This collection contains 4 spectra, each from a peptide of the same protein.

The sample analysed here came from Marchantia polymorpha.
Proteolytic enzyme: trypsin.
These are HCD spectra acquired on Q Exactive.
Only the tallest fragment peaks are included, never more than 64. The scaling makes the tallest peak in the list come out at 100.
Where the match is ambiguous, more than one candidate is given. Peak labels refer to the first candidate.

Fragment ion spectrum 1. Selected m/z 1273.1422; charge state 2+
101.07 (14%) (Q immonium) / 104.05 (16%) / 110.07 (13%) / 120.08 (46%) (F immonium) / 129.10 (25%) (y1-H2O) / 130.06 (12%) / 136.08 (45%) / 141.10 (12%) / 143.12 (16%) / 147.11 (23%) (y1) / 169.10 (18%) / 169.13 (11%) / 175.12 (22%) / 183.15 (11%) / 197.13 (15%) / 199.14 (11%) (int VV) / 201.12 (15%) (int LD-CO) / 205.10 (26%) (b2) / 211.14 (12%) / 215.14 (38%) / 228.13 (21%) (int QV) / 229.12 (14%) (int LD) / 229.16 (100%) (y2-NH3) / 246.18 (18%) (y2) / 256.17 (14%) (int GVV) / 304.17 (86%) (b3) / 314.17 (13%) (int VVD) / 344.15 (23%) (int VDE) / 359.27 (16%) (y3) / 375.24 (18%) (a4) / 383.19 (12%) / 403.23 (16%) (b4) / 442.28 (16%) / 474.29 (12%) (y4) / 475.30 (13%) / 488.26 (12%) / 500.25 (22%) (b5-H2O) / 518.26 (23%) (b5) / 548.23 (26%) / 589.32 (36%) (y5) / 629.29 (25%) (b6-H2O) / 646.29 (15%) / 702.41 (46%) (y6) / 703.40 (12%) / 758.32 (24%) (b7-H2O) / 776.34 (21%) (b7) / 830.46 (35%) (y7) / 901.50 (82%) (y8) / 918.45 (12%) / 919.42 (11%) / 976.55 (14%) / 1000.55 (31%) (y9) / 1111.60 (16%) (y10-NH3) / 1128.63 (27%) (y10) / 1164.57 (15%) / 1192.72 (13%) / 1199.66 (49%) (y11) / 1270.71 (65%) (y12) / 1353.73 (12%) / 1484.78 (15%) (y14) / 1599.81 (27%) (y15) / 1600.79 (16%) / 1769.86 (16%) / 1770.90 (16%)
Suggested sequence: FGVVDEEGLDDVAAQVAQLDDLVK (prob. 99%)

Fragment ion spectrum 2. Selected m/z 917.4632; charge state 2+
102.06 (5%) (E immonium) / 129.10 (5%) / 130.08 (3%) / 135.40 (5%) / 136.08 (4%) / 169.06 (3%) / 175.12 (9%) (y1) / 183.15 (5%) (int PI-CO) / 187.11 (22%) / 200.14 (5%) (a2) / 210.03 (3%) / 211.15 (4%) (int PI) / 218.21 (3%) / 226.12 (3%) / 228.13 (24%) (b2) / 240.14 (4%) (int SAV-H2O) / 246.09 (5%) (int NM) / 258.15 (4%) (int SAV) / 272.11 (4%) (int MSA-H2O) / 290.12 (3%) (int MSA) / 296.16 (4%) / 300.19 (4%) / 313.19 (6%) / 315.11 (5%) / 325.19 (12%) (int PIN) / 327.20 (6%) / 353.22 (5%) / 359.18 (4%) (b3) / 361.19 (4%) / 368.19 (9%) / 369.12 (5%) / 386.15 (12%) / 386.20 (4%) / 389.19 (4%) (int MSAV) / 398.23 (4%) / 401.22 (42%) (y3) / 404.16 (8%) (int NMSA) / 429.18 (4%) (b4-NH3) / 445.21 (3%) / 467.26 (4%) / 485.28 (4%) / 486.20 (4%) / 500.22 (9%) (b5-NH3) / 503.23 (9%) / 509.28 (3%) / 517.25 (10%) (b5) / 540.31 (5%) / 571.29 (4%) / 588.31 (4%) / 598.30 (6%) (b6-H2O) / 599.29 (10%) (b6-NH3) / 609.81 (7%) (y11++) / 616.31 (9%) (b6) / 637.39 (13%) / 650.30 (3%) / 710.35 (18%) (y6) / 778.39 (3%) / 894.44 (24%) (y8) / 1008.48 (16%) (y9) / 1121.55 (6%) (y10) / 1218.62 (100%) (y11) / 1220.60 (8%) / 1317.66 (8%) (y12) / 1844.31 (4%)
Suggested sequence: LNMSAVPINPSPPDPER (prob. 99%)

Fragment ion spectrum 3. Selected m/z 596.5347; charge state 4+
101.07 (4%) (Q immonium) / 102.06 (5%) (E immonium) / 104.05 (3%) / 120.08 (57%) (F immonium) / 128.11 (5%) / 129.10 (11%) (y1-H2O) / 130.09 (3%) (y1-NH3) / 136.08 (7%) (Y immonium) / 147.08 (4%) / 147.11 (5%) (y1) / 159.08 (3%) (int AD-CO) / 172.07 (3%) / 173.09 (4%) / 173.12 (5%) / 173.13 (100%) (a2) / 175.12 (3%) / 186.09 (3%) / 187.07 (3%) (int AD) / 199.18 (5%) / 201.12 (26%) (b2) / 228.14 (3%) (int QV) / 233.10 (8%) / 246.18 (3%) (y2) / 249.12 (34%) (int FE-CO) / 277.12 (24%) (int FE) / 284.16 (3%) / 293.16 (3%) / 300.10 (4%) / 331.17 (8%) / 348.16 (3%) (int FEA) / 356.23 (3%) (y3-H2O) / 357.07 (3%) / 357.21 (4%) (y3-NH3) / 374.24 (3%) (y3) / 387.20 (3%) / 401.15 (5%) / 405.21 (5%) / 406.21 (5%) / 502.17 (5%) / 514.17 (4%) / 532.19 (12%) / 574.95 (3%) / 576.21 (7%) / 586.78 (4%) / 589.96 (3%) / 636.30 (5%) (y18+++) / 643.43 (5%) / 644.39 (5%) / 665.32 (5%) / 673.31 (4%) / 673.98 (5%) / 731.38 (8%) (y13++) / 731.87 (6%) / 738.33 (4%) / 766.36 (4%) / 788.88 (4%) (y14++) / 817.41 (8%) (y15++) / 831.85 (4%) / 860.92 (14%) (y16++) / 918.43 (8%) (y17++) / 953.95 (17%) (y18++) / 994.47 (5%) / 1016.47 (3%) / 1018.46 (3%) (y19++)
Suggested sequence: SIFEADSGDGSYRHSSEAIQVK (prob. 99%)

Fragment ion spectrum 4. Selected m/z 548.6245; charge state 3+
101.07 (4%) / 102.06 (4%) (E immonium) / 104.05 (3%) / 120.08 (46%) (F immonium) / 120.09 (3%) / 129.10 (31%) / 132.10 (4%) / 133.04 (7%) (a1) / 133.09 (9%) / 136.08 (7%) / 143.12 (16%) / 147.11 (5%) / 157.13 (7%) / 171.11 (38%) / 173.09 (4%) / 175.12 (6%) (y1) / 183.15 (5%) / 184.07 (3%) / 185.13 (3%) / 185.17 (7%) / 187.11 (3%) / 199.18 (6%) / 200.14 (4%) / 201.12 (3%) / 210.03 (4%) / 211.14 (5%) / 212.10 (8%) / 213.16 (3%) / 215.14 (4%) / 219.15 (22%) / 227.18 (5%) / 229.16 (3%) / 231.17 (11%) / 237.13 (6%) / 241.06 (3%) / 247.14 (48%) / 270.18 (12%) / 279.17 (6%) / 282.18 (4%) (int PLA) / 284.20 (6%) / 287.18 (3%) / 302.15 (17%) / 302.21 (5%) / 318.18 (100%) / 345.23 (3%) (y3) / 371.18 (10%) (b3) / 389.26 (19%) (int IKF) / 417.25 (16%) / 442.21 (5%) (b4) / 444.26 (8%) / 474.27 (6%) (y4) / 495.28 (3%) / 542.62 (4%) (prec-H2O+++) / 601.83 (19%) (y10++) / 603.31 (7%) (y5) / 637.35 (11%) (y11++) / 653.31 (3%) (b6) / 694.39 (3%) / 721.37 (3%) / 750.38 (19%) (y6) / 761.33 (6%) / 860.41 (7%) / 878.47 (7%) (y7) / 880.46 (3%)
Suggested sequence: C(cam)PLAPNIKFEELGR (prob. 99%)

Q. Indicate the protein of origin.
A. AAA+ ATPase domain-containing protein (AXG93_146s1020, A0A176W7G6).

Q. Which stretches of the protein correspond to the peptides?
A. LNMSAVPINPSPPDPER (25-41), FGVVDEEGLDDVAAQVAQLDDLVK (401-424), SIFEADSGDGSYRHSSEAIQVK (555-576), CPLAPNIKFEELGR (1114-1127).

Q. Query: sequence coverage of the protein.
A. Residues covered: 77; residues in the protein: 1186; coverage: 6%.